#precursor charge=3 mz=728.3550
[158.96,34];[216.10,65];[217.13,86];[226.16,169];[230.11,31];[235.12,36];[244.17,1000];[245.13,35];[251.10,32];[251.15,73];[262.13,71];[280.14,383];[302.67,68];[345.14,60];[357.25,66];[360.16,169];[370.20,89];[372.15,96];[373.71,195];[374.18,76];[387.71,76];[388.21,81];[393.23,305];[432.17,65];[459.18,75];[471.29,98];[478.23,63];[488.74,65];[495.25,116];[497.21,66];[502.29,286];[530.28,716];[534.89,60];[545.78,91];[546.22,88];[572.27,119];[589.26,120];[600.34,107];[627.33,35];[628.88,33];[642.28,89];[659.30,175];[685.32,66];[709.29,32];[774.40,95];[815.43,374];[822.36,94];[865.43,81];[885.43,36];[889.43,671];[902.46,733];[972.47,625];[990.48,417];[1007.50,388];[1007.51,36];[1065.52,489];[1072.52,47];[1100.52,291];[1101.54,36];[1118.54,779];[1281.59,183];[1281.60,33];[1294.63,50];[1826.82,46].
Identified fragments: internal-SQ at 216.10, internal-PF-CO at 217.13, y2-H2O at 226.16, internal-TQ at 230.11, internal-HP at 235.12, y2 at 244.17, internal-PF at 245.13, internal-YS at 251.10, internal-HI at 251.15, b3-H2O at 262.13, b3 at 280.14, internal-DTQ at 345.14, y3 at 357.25, internal-PFD at 360.16, internal-QEN at 372.15, b7^2+ at 387.71, internal-HIH at 388.21, b4 at 393.23, internal-SSQE at 432.17, internal-SQEN at 459.18, y4 at 471.29, a5 at 502.29, b5 at 530.28, internal-PFDTQ at 589.26, y5 at 600.34, b7 at 774.40, y7 at 815.43, y8-NH3 at 885.43, b8 at 889.43, y8 at 902.46, b9-H2O at 972.47, b9 at 990.48, y9 at 1065.52, b10-H2O at 1100.52, b10 at 1118.54, b11 at 1281.60, y11 at 1294.63, b16 at 1826.82
Hits:
1. AAHIHPFDTQYSSQENIPK | 0.99
Molecular formula: C97H143N27O31; Theoretical neutral mass: 2182.0443 Da; Precursor error: -0.5 ppm; Matched intensity: 79%; Bonds covered: 13 of 18; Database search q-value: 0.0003; Observed mass: 2182.043 Da; Stretches of unproven order: A1-H3, P6-F7, S13-Q14, P18-K19

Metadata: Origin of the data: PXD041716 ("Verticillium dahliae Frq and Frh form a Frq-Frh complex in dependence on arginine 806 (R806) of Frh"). This sample is of Verticillium dahliae JR2 origin. Recorded for this sample: strain: JR2; material: mycelium; medium: simulated xylem medium; time: 2 days; extract: GFP pull-down eluate. Peptides were generated by digestion with trypsin. The measurements were made on Q Exactive HF. Fragment m/z values are singly charged equivalents where a charge could be assigned, and as recorded otherwise.